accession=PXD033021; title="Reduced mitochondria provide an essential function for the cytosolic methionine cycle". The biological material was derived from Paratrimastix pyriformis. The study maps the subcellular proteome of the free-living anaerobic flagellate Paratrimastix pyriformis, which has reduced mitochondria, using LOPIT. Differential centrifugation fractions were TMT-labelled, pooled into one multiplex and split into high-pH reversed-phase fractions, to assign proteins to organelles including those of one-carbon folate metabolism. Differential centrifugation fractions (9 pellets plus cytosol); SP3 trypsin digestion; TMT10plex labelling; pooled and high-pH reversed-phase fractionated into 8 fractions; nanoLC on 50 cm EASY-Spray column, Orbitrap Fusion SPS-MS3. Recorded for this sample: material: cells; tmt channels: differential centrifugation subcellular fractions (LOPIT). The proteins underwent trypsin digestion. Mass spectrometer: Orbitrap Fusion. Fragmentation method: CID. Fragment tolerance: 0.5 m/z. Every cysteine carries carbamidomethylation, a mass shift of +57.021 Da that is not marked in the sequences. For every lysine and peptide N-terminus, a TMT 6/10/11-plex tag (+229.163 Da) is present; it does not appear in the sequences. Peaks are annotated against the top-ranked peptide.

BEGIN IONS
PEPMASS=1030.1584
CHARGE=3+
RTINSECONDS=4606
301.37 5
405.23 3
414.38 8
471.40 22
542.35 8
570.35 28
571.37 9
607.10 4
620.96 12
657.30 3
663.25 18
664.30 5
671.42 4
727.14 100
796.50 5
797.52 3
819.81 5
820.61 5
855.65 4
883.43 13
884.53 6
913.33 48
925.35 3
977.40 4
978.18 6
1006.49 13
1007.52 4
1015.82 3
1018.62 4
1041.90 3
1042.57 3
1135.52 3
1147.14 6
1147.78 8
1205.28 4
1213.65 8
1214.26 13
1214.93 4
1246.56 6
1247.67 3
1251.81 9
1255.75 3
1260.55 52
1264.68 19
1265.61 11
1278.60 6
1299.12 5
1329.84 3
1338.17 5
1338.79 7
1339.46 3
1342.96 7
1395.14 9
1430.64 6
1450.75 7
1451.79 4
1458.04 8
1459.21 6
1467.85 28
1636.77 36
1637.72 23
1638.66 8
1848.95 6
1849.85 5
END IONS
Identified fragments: 301.37 [b1]; 405.23 [y3]; 414.38 [b2]; 471.40 [b3]; 542.35 [a4]; 570.35 [b4]; 571.37 [b4 13C]; 620.96 [b8++]; 663.25 [y5]; 664.30 [y5 13C]; 727.14 [b10++]; 796.50 [b6]; 797.52 [b6 13C]; 883.43 [b7]; 884.53 [b7 13C]; 913.33 [b14++]; 1006.49 [y9]; 1007.52 [y9 13C]; 1135.52 [y10]; 1213.65 [b20++]; 1246.56 [y11-H2O]; 1247.67 [y11-H2O 13C]; 1260.55 [y21++]; 1264.68 [y11]; 1265.61 [y11 13C]; 1338.17 [y23++]; 1342.96 [b22++]; 1450.75 [y13]; 1451.79 [y13 13C]; 1458.04 [b24++]; 1636.77 [y15]; 1637.72 [y15 13C]; 1848.95 [y17]; 1849.85 [y17 13C]
Sequence: ALGVPESKPDGEADEEGGNDEETER
Posterior probability: 99%
Molecular formula: C121[13C]8H204N32[15N]2O53
Share of listed intensity explained: 74%
Backbone bonds with an ion: 15 of 24
From protein: Pre-mRNA-processing factor 17 (PAPYR_11508, A0ABQ8U971)
Protein positions: 189-213
Species: Paratrimastix pyriformis
Observed mass: 3087.453 Da